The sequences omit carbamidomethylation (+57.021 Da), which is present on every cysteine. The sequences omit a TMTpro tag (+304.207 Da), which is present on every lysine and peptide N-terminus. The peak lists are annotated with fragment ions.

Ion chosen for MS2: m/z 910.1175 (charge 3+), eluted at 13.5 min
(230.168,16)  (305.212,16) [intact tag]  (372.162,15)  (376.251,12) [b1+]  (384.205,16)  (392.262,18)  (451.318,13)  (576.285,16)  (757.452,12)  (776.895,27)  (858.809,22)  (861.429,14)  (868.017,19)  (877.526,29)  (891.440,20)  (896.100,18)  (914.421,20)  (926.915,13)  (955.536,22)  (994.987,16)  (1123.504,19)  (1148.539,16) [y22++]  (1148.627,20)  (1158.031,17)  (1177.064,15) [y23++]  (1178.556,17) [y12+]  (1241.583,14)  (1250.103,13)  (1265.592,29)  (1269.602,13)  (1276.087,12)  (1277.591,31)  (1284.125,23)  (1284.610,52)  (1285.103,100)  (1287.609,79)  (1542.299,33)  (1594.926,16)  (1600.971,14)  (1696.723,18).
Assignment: AGVLEELGPWGDSLEETGAATGSR plus a sodium ion in place of a proton (+21.982 Da), site not determined
Probability correct: 35%

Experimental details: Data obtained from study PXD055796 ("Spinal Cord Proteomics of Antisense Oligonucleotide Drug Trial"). The sample was obtained from Homo sapiens. Sample details: run type: fraction series; material: spinal cord tissue; extract: high-pH reversed-phase peptide fraction; fraction: 58. The protease used was trypsin. Fragmentation by HCD; spectra measured on Orbitrap Astral.